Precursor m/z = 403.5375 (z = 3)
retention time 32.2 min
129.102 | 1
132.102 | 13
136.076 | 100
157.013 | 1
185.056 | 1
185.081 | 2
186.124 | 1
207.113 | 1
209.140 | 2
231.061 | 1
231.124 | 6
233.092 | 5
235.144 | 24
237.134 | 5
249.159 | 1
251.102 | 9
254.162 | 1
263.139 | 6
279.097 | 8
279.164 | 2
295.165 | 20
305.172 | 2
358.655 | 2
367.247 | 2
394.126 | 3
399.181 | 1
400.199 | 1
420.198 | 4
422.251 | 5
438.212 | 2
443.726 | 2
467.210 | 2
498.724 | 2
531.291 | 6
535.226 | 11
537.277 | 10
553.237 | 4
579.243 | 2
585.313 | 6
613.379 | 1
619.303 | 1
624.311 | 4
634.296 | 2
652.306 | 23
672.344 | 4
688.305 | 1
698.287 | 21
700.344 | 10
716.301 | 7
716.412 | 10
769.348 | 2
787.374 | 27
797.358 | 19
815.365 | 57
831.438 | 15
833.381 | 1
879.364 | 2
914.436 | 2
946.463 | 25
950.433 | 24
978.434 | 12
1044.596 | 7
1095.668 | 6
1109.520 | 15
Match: VYDDGKHVYL
Confidence: 0.99
Formula: C56H81N13O17
Calculated monoisotopic mass: 1207.5873 Da
Precursor mass error: +2.8 ppm
Bond coverage: 8 of 9
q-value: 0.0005
Protein's organism: Homo sapiens
Observed mass: 1207.591 Da
Peak annotations:
129.102 | 1 ?
132.102 | 13 y1
136.076 | 100 imm. Y
157.013 | 1 ?
185.056 | 1 ?
185.081 | 2 ?
186.124 | 1 GK internal
207.113 | 1 ?
209.140 | 2 HV-CO internal
231.061 | 1 DD internal
231.124 | 6 ?
233.092 | 5 ?
235.144 | 24 a2
237.134 | 5 HV internal
249.159 | 1 ?
251.102 | 9 YD-CO internal
254.162 | 1 ?
263.139 | 6 b2
279.097 | 8 YD internal
279.164 | 2 ?
295.165 | 20 y2
305.172 | 2 ?
358.655 | 2 ?
367.247 | 2 ?
394.126 | 3 YDD internal
399.181 | 1 b7-H2O²⁺
400.199 | 1 HVY internal
420.198 | 4 ?
422.251 | 5 GKHV internal
438.212 | 2 DGKH internal
443.726 | 2 ?
467.210 | 2 ?
498.724 | 2 ?
531.291 | 6 y4
535.226 | 11 ?
537.277 | 10 ?
553.237 | 4 ?
579.243 | 2 ?
585.313 | 6 ?
613.379 | 1 ?
619.303 | 1 ?
624.311 | 4 ?
634.296 | 2 ?
652.306 | 23 ?
672.344 | 4 ?
688.305 | 1 ?
698.287 | 21 ?
700.344 | 10 ?
716.301 | 7 ?
716.412 | 10 y6
769.348 | 2 ?
787.374 | 27 a7
797.358 | 19 b7-H2O
815.365 | 57 b7
831.438 | 15 y7
833.381 | 1 ?
879.364 | 2 ?
914.436 | 2 b8
946.463 | 25 y8
950.433 | 24 ?
978.434 | 12 ?
1044.596 | 7 ?
1095.668 | 6 ?
1109.520 | 15 y9

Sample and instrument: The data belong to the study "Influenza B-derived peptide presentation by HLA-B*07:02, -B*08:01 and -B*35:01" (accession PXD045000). The material is from Homo sapiens. Sample details: strain: C1R.B*07:02; material: B-lymphoblastoid cells; genotype: transfected with HLA-B*07:02; treatment: uninfected; extract: HLA class I peptides immunopurified with W6/32 antibody; fraction: pool 5. Data were acquired on peptides that had not been treated with a protease. Spectra from Q Exactive.